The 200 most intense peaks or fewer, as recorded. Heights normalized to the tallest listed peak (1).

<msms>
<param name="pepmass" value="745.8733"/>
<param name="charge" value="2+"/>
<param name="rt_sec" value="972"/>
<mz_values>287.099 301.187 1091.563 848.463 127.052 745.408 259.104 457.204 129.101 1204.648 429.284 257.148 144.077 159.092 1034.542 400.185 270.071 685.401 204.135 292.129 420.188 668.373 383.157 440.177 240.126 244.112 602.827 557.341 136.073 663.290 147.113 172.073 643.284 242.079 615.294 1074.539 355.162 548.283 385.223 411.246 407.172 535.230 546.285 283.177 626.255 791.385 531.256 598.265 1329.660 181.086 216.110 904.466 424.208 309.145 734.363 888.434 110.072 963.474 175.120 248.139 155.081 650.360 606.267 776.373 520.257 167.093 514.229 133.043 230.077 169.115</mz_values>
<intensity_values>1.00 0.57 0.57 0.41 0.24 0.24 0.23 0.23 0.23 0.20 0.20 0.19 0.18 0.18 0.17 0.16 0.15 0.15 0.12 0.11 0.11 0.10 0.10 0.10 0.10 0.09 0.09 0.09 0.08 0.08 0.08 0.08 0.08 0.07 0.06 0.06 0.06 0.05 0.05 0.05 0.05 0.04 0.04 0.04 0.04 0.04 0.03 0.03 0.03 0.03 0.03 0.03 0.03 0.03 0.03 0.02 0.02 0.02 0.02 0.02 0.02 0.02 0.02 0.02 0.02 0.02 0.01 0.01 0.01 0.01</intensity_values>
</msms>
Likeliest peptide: (+57.02)-NDLGWYQQKPGK 70%; ND(+57.02)LGWYQQKPGK 15%
The peaks do not settle the modification site.
Neutral mass: 1489.732 Da
Ions assigned under the best match: [(147.113, "y1"), (204.135, "y2"), (301.187, "y3"), (429.284, "y4"), (557.341, "y5"), (685.401, "y6"), (848.463, "y7"), (1034.542, "y8"), (1091.563, "y9"), (546.285, "y9(2+)"), (1204.648, "y10"), (602.827, "y10(2+)"), (172.073, "b1"), (287.099, "b2"), (400.185, "b3"), (457.204, "b4"), (643.284, "b5"), (129.101, "y1-H2O"), (283.177, "y3-H2O"), (668.373, "y6-NH3"), (1074.539, "y9-NH3"), (270.071, "b2-NH3"), (383.157, "b3-NH3"), (440.177, "b4-NH3"), (626.255, "b5-NH3"), (144.077, "a1"), (259.104, "a2"), (155.081, "int(PG)"), (292.129, "int(YQ)"), (385.223, "int(QQK)"), (407.172, "int(GWY)"), (420.188, "int(YQQ)"), (520.257, "int(LGWY)"), (535.230, "int(GWYQ)"), (548.283, "int(YQQK)"), (606.267, "int(WYQQ)"), (159.092, "imm W")]

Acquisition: The biological material was derived from Homo sapiens. Conditions of this sample: material: amniotic fluid. Protein cleavage by trypsin. Instrument | Orbitrap Exploris 480.